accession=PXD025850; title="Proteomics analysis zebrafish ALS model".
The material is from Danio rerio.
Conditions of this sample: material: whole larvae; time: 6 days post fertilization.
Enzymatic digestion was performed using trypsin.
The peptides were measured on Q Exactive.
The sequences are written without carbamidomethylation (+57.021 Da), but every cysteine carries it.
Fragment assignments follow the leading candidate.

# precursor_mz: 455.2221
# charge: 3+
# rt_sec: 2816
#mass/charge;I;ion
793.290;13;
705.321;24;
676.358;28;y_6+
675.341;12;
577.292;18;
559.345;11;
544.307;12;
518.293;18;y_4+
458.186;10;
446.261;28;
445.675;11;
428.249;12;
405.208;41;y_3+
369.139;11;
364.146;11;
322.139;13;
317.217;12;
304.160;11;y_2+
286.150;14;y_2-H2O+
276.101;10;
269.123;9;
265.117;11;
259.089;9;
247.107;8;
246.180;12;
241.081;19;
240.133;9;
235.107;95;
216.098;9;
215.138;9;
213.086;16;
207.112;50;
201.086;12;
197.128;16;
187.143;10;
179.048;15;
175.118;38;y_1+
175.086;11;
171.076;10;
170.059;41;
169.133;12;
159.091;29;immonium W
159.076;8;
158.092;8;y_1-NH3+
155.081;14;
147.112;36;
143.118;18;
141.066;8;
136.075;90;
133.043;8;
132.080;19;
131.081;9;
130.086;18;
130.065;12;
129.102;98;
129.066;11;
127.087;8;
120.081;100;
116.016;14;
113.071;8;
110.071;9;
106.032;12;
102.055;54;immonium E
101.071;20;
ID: WEKEDGTLTER
Confidence in the match: highly likely, 90%
Modified residues: none; Elemental formula: C58H90N16O22; Bonds covered: 5 of 10; Protein's organism: Danio rerio; Residues the ladder does not order: W1-D5, G6-T7